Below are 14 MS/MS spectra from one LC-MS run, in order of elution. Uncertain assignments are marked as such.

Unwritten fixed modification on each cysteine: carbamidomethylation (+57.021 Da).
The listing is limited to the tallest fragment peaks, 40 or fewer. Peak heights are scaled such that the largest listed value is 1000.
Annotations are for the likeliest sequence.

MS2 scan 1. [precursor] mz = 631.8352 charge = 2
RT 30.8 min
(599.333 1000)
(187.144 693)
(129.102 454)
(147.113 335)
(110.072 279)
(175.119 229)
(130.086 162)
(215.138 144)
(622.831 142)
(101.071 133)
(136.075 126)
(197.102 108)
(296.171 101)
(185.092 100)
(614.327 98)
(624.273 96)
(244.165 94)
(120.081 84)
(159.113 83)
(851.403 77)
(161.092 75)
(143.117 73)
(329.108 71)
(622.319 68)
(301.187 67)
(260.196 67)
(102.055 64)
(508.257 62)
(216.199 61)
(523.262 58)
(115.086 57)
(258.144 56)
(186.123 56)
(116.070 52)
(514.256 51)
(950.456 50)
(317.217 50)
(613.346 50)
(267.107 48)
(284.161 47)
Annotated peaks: 175.12 = y1, 622.83 = precursor-H2O++, 197.10 = b2-NH3, 296.17 = b3-NH3, 624.27 = y6, 851.40 = y8, 950.46 = y9
ID: GRVVNISSSMGR
Est. probability: 90%
Calculated mass: 1261.6561 Da
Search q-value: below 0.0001
Taxon: Mus musculus

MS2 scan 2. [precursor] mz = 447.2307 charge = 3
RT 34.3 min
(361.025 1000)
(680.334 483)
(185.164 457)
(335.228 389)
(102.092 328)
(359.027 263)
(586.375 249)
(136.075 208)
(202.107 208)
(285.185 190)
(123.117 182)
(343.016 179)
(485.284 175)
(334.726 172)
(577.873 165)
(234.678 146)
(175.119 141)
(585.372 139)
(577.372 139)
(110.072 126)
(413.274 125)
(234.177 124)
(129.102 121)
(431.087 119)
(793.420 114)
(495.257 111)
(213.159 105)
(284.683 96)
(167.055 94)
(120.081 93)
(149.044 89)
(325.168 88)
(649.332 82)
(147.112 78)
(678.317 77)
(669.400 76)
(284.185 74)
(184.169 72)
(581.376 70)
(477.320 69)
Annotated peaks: 136.08 = Imm-Y, 485.28 = b4, 175.12 = y1, 678.32 = y6-CH4SO, 669.40 = b6
ID: TRNLLAYM[Oxidation]GER
Est. probability: 90%
Calculated mass: 1338.6714 Da
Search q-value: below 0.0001
Taxon: Mus musculus

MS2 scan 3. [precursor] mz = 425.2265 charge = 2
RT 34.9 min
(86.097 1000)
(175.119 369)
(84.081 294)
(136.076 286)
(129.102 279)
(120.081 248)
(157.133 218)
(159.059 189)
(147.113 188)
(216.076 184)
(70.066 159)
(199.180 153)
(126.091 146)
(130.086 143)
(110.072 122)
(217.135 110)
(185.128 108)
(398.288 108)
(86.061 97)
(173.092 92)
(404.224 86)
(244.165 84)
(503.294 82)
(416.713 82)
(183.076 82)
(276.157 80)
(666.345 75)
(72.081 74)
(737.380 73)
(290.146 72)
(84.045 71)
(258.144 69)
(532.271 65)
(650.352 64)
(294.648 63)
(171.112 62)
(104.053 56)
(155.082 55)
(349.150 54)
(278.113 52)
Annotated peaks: none made
ID: no reliable match

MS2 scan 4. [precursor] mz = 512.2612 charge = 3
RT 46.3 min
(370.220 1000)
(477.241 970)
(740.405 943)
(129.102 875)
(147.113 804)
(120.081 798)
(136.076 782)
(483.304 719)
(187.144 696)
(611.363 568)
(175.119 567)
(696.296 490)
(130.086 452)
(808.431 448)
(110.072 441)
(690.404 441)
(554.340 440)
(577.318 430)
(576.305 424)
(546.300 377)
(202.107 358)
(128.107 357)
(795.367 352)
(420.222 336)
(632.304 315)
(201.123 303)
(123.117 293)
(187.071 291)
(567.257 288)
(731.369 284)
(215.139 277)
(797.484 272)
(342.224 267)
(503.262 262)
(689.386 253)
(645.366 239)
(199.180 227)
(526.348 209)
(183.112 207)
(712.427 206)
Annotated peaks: 370.22 = b3, 740.41 = b7, 129.10 = y1-H2O, 147.11 = y1, 483.30 = b4, 611.36 = b6, 696.30 = y5, 130.09 = y1-NH3, 554.34 = b5, 795.37 = y6, 420.22 = y3, 632.30 = y5-CH4SO, 567.26 = y4, 731.37 = y6-CH4SO, 342.22 = a3, 503.26 = y4-CH4SO, 526.35 = a5
ID: RNVLAGEVEM[Oxidation]SWK
Est. probability: 99%
Calculated mass: 1533.7610 Da
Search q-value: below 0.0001
Taxon: Mus musculus

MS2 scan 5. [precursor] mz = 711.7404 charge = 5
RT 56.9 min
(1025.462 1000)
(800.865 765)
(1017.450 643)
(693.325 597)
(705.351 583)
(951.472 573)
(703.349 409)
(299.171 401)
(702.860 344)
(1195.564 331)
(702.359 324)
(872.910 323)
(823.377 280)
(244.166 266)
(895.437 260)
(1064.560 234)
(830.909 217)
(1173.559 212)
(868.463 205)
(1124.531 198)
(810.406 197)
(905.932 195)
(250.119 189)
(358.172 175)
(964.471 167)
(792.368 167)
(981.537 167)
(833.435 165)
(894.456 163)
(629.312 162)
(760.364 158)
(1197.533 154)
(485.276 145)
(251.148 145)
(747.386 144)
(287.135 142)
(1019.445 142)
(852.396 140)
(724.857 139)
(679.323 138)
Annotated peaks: 800.87 = b13++, 1017.45 = y9, 951.47 = b8, 872.91 = y15++, 823.38 = y14++, 905.93 = b15++, 679.32 = b11++
ID: IVHHTSFEMM[Oxidation]KENPLVNYTHLPTAMMDHSK
Est. probability: 35%
Lower-ranked matches: IVHHTSFEM[Oxidation]MKENPLVNYTHLPTAMMDHSK (prob. 25%)

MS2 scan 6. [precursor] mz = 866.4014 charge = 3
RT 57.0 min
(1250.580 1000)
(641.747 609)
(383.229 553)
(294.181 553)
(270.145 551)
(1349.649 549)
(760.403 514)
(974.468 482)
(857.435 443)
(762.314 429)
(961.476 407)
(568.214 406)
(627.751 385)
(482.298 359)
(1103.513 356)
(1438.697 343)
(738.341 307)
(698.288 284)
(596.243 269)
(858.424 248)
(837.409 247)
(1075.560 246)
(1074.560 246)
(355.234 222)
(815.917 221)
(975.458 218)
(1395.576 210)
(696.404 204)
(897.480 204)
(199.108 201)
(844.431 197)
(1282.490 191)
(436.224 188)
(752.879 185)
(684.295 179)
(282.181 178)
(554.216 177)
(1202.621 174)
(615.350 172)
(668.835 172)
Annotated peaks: 641.75 = b10++, 760.40 = y7, 762.31 = b12++, 961.48 = y9, 568.21 = b9++, 698.29 = b11++, 1075.56 = y10 M+1, 1074.56 = y10, 355.23 = internal IQL, 1395.58 = b11, 696.40 = y7-CH4SO, 897.48 = y9-CH4SO, 1282.49 = b10, 436.22 = y4, 1202.62 = y11
ID: DLENHHNDCFIQLSNPNIAAM[Oxidation]K
Est. probability: 90%
Calculated mass: 2596.1799 Da
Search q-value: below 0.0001
Taxon: Mus musculus
Likely co-fragmented peptide: TPALVFEHVNNTDFK, 2+, precursor 866.44. Ions: 199.11 = b2, 270.15 = b3, 294.18 = y2, 383.23 = b4, 482.30 = b5, 738.34 = y6, 837.41 = y7, 974.47 = y8, 1103.51 = y9, 1250.58 = y10, 1349.65 = y11, 1438.70 = b13

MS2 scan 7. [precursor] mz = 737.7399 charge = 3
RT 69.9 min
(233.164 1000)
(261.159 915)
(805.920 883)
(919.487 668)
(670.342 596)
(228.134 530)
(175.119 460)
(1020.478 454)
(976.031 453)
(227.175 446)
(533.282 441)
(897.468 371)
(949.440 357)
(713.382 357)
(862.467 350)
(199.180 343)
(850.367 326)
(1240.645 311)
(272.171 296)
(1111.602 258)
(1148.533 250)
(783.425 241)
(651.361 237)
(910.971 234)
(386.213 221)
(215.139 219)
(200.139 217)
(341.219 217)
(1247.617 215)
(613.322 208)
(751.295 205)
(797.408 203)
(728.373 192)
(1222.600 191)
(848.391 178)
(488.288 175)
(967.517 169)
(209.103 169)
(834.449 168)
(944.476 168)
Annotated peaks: 233.16 = a2, 261.16 = b2, 805.92 = y14++, 919.49 = y16++, 670.34 = y5, 228.13 = internal IN, 175.12 = y1, 976.03 = y17++, 227.18 = internal LI, 533.28 = y4, 897.47 = y7, 713.38 = y12++, 862.47 = y15++, 199.18 = internal LI-CO, 1240.65 = y10, 272.17 = y2, 1111.60 = y9, 783.43 = y6, 910.97 = y16-NH3++, 386.21 = y3, 215.14 = internal TL, 200.14 = internal IN-CO, 341.22 = internal LIN, 797.41 = y14-NH3++, 488.29 = b4, 967.52 = y17-NH3++
ID: FLINLGQGKETLNLHFNPR
Est. probability: 99%
Calculated mass: 2210.1960 Da
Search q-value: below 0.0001
Taxon: Mus musculus

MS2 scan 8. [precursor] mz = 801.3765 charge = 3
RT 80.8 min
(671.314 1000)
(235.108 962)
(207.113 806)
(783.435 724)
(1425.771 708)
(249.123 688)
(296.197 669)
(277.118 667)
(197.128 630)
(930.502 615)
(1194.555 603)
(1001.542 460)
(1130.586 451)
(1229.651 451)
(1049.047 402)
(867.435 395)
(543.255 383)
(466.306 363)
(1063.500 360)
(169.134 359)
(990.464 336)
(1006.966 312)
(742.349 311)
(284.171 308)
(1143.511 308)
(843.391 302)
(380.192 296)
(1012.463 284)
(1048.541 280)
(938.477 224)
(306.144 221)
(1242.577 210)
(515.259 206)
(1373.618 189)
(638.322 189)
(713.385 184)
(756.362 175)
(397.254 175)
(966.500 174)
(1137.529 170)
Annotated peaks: 249.12 = a2, 277.12 = b2, 1063.50 = y20++, 1006.97 = y19++, 1143.51 = y10, 1012.46 = y9, 1242.58 = y11, 515.26 = b10++, 1373.62 = y12, 638.32 = y5
ID: FELGSSSIAHMVMGTTDQFSTR
Est. probability: 90%
Calculated mass: 2401.1042 Da
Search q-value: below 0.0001
Taxon: Mus musculus
Likely co-fragmented peptide: AYAPGGPAYQPVVEAFGTDILHK, 3+, precursor 801.08. Ions: 235.11 = b2, 284.17 = y2, 306.14 = b3, 397.25 = y3, 783.44 = y7, 930.50 = y8, 1001.54 = y9, 1130.59 = y10, 1229.65 = y11, 1425.77 = y13

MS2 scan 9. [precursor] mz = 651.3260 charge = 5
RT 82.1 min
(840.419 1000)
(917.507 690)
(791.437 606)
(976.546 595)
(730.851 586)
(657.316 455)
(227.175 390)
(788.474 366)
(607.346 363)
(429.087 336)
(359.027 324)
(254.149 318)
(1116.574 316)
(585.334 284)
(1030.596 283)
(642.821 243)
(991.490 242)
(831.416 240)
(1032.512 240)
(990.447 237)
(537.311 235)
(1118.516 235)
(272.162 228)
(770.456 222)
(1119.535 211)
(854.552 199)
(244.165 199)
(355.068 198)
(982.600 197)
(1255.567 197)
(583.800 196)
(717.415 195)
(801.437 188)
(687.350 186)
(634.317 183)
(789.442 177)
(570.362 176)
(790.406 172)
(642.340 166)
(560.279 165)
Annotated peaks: 840.42 = y14++, 730.85 = b13++, 657.32 = b12++, 831.42 = y14-H2O++, 990.45 = y8, 1118.52 = y9, 1255.57 = y10, 583.80 = b11++, 560.28 = y4
ID: GHPEPLDLHLGM[Oxidation]FLPTLLHQATEEQQER
Est. probability: 90%
Calculated mass: 3251.6033 Da
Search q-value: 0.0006
Likely co-fragmented peptide: GTLIEAFPVLGGK, 2+, precursor 651.38. Ions: 272.16 = b3, 570.36 = y6, 917.51 = y9, 1030.60 = y10

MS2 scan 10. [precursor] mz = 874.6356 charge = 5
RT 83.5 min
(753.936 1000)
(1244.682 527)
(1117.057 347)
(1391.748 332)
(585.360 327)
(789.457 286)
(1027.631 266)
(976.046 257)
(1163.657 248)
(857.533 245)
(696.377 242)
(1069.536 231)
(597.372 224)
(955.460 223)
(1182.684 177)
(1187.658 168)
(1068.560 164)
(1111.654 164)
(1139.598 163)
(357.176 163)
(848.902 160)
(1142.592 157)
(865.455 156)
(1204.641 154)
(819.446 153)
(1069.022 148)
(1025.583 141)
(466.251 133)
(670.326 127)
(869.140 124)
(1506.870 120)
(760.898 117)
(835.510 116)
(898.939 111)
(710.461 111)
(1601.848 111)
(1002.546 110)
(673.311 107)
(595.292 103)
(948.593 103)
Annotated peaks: 1117.06 = y21++, 955.46 = b16++, 1068.56 = b9, 848.90 = b14++, 1142.59 = y10, 1069.02 = b18++, 466.25 = y4, 670.33 = b17+++, 595.29 = y5
ID: RALQAYHLDPQCWGVNVQPYSGSPANFAVYTALVEPHGR
Est. probability: 60%
Likely co-fragmented peptide: GLAPVQAYLHIPDIIK, 2+, precursor 874.51. Ions: 585.36 = y5, 1111.65 = y9, 1163.66 = b11, 1182.68 = y10, 1506.87 = y13

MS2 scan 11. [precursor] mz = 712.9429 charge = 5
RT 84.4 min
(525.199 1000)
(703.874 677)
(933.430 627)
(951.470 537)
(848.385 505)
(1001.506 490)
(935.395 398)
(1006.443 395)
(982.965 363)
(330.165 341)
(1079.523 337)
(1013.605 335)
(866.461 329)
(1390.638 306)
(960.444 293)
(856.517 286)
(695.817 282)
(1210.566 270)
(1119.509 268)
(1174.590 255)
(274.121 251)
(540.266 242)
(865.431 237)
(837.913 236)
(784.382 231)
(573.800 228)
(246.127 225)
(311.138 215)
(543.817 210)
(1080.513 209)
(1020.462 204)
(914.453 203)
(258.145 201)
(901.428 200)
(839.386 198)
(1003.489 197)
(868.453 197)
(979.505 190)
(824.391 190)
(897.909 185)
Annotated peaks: 933.43 = y17++, 951.47 = b8, 982.97 = y18++, 1079.52 = b9, 1390.64 = y13, 695.82 = y13++, 1210.57 = b10, 1119.51 = y20++, 540.27 = b9++, 784.38 = y21+++, 1020.46 = y9, 258.15 = y2-H2O, 901.43 = y17-CH4SO++, 824.39 = y15++, 897.91 = y16++
ID: DVMQNHLLQMLCLVAM[Oxidation]EKPATTGSDDVRDEK
Est. probability: 90%
Calculated mass: 3559.6779 Da
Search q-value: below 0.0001
Taxon: Mus musculus

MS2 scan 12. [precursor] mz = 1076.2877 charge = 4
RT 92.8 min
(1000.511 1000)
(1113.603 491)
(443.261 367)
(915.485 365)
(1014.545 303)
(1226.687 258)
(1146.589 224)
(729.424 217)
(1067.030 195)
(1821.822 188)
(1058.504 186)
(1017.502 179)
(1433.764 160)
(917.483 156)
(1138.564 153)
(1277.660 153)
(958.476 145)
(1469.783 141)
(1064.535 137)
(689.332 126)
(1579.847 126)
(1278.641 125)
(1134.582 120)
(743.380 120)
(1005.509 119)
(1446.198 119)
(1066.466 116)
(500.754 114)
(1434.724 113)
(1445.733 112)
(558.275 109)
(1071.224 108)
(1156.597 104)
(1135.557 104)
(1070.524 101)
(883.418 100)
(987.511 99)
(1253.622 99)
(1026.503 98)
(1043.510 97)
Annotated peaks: 1000.51 = y9, 1113.60 = y10, 443.26 = y4, 1226.69 = y11, 1469.78 = y13, 689.33 = y6, 1005.51 = b18-H2O++, 500.75 = y9++, 1434.72 = precursor+++, 1156.60 = b21++
ID: HPQELMASKDFHPVPSIIGINNDEYGWILPTIMDPAQK
Est. probability: 60%

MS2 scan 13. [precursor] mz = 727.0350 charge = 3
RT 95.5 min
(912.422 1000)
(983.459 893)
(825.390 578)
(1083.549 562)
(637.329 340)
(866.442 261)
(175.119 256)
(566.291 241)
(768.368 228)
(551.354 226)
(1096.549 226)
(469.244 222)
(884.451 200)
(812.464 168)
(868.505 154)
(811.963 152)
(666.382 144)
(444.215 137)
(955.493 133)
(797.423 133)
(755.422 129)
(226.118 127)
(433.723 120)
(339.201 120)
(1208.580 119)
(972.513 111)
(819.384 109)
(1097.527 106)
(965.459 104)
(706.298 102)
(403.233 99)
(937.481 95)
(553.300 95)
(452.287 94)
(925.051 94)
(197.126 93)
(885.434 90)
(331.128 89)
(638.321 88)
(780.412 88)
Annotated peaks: 912.42 = y8, 983.46 = y9, 825.39 = y7, 1083.55 = b10, 637.33 = y5, 866.44 = b8-H2O, 175.12 = y1, 566.29 = y4, 768.37 = y6, 551.35 = b5, 1096.55 = y10, 884.45 = b8, 666.38 = b6, 955.49 = b9, 797.42 = b7, 226.12 = internal PQ, 339.20 = b3, 965.46 = y9-H2O, 403.23 = y3, 937.48 = b9-H2O, 553.30 = internal PQLVD, 452.29 = b4
ID: LPQLVDMSAQIASGMAYVER
Est. probability: 98%
Calculated mass: 2178.0813 Da
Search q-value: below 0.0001
Taxon: Mus musculus

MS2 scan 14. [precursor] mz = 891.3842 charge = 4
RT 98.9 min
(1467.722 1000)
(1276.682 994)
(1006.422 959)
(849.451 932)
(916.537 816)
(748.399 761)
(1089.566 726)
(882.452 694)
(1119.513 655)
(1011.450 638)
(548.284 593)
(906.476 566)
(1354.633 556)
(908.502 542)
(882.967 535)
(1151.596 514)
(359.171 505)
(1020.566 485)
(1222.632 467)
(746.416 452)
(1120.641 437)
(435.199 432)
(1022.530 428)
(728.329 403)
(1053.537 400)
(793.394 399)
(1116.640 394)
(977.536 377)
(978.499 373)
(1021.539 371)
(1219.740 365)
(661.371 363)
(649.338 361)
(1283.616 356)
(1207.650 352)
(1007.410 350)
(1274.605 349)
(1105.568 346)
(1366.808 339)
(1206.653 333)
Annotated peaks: 1089.57 = y9, 649.34 = y5
ID: MMLPPECGDLLMEEYM[Oxidation]GDTEDPETLQAQFR
Est. probability: 20%
Lower-ranked matches: MMLPPECGDLLM[Oxidation]EEYMGDTEDPETLQAQFR (prob. 20%); MM[Oxidation]LPPECGDLLMEEYMGDTEDPETLQAQFR (prob. 15%); M[Oxidation]MLPPECGDLLMEEYMGDTEDPETLQAQFR (prob. 5%)

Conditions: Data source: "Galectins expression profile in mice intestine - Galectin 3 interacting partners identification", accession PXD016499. Organism(s): Mus musculus. Sample details: strain: C57BL/6; material: jejunum enterocytes. enzyme=trypsin. The fragments were produced by HCD.